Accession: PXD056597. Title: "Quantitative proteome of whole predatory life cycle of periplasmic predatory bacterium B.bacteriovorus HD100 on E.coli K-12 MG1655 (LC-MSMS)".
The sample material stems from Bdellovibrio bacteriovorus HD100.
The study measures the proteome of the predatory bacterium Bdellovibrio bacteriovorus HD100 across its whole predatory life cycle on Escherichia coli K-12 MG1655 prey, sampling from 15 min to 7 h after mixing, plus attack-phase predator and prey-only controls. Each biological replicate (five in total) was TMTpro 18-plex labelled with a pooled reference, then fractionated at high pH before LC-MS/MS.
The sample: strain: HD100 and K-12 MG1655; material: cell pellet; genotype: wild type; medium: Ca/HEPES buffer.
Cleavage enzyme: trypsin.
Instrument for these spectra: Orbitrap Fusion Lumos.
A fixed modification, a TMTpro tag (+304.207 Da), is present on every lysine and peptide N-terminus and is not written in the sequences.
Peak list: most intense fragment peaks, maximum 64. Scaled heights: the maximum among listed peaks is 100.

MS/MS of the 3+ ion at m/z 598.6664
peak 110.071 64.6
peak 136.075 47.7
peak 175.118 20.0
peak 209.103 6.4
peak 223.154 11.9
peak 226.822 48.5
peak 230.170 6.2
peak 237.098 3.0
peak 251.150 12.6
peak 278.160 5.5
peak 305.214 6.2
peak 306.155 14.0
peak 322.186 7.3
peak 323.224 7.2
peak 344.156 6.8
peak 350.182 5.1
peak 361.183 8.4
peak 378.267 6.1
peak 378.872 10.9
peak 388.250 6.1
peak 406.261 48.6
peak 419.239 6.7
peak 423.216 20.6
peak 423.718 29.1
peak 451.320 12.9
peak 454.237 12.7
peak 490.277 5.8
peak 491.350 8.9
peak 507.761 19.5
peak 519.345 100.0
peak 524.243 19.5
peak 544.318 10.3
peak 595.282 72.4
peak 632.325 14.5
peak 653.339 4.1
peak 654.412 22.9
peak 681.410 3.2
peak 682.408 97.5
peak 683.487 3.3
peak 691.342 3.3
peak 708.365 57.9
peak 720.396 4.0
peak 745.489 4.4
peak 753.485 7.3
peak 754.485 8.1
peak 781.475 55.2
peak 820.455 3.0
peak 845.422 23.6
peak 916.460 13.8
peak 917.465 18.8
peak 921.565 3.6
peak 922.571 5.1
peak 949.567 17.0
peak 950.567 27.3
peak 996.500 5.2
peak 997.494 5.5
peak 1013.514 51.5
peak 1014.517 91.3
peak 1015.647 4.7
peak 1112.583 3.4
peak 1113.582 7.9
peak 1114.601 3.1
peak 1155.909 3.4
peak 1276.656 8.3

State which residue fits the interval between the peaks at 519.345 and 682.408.
Subtraction gives 163.063, which matches the residue mass of tyrosine (Y) (163.063).

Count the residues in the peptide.
13 residues in total.

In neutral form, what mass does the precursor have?
1792.977 Da, from (m/z − 1.00728) × 3.

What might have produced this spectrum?
TIYVPAHLAYGER - 99%

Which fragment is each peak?
519.345 = b2 | 682.408 = b3 | 595.282 = y5 | 110.071 = immonium H | 708.365 = y6 | 781.475 = b4 | 1013.514 = y9 | 406.261 = b1 | 136.075 = immonium Y | 845.422 = y7 | 654.412 = a3 | 423.216 = y7++ | 175.118 = y1 | 524.243 = y4 | 949.567 = b6 | 306.155 = internal-PAH | 916.460 = y8 | 251.150 = internal-HL | 223.154 = internal-HL-CO | 491.350 = a2 | 361.183 = y3 | 753.485 = a4 | 322.186 = internal-AHL | 344.156 = y3-NH3 | 419.239 = internal-PAHL | 209.103 = internal-AH | 305.214 = tag ion | 378.267 = a1 | 490.277 = internal-PAHLA | 653.339 = internal-PAHLAY | 921.565 = a6 | 1112.583 = y10 | 691.342 = y6-NH3

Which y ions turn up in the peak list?
y1, y3, y4, y5, y6, y7, y8, y9 and y10.